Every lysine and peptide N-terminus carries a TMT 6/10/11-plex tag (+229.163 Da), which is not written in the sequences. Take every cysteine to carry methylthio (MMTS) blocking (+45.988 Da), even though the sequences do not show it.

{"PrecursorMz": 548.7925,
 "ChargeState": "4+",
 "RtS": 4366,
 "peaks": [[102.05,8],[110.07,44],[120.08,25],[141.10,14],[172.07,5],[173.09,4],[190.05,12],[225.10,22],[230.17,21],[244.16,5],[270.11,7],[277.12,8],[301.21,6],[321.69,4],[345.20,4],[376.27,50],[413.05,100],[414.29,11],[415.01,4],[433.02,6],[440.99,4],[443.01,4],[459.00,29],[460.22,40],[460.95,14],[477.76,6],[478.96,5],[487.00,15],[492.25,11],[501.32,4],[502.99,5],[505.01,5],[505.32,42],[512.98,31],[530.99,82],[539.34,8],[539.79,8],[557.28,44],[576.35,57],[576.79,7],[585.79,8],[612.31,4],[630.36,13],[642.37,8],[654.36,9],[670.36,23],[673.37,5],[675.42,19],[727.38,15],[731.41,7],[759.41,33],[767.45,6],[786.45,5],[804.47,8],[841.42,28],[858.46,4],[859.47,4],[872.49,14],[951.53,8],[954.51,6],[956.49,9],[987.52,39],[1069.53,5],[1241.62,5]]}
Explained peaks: 376.27 -> y(1)+ | 505.32 -> y(2)+ | 576.35 -> y(3)+ | 675.42 -> y(4)+ | 804.47 -> y(5)+ | 951.53 -> y(6)+ | 345.20 -> b(1)+ | 460.22 -> b(2)+ | 557.28 -> b(3)+ | 670.36 -> b(4)+ | 727.38 -> b(5)+ | 841.42 -> b(6)+ | 954.51 -> b(7)+ | 1069.53 -> b(8)+ | 1241.62 -> b(10)+ | 244.16 -> y(2)-H2O++ | 786.45 -> y(5)-H2O+ | 642.37 -> a(4)+ | 102.05 -> immonium E | 120.08 -> immonium F | 230.17 -> tag ion
Shortlist:
- DDPIGNLN[Deamidated]TAFEVAEK | high
Molecular formula: C91[13C]8H156N20[15N]2O33
Bond coverage: 14 of 15
Protein match: Alpha-actinin-3 (Actn3, O88990)
Position in protein: 212-227
Organism: Mus musculus
Neutral mass: 2191.141 Da

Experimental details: Species: Mus musculus. Sample details: strain: C57BL/6J; material: quadriceps muscle; extract: TiO2 phosphopeptide enrichment (acetyl-lysine flow-through); sex: female; mixed groups: young, aged, aged + Corylin, pooled reference. The peptides come from proteins digested with trypsin. Spectra from Orbitrap Fusion Lumos.